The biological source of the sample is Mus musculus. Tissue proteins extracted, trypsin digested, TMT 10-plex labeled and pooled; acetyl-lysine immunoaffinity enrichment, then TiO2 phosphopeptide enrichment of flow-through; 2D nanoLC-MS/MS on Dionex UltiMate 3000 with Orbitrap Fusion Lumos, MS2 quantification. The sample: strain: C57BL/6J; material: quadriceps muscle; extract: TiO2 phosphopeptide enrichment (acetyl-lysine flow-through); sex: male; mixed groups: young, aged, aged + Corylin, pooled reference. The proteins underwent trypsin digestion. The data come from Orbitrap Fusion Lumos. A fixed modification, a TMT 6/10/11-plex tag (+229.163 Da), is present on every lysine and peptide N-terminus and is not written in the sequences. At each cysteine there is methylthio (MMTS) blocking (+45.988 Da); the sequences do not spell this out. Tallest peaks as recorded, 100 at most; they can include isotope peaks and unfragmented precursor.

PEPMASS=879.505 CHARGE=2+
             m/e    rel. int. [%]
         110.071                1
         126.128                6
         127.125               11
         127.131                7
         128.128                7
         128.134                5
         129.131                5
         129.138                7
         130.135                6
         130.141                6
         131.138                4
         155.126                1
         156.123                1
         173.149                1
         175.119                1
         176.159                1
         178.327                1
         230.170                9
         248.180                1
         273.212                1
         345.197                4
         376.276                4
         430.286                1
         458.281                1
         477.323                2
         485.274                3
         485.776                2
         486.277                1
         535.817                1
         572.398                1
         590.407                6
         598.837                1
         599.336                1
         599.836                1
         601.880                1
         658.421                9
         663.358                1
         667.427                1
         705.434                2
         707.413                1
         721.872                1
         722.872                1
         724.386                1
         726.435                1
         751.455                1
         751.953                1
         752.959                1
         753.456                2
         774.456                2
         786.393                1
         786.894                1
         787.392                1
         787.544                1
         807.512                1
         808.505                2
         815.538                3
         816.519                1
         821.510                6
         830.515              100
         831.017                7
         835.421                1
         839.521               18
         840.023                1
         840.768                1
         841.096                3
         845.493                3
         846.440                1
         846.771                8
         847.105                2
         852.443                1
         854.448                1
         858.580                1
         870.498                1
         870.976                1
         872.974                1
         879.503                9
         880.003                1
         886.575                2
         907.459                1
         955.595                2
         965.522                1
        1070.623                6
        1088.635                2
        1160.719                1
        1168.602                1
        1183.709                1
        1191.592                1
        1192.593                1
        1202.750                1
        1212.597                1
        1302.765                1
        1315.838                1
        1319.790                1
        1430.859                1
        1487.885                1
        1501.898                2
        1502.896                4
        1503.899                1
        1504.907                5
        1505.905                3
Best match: DIKAS(ph)DITK
Confidence: high, 99%
Formula: C66[13C]12H136N14[15N]3O25P
Explained intensity: 71%
Bond coverage: 8 of 8
Protein's organism: Mus musculus
Neutral mass: 1756.995 Da
Fragment annotation:
mz,ion
376.276,y1
477.323,y2
590.407,y3
705.434,y4
707.413,y8++
345.197,b1
458.281,b2
815.538,b3
886.575,b4
1168.602,b6
572.398,y3-H2O
774.456,y5-H3PO4
845.493,y6-H3PO4
1202.750,y7-H3PO4
601.880,y7-H3PO4++
1315.838,y8-H3PO4
658.421,y8-H3PO4++
955.595,b5-H3PO4
1070.623,b6-H3PO4
535.817,b6-H3PO4++
1183.709,b7-H3PO4
430.286,a2
787.544,a3
858.580,a4
830.515,precursor-H3PO4++
870.498,precursor-H2O++
879.503,precursor++
230.170,tag ion
126.128,tag reporter
127.125,tag reporter
127.131,tag reporter
128.128,tag reporter
128.134,tag reporter
129.131,tag reporter
129.138,tag reporter
130.135,tag reporter
130.141,tag reporter
131.138,tag reporter
831.017,precursor-H3PO4++ iso1
880.003,precursor++ iso1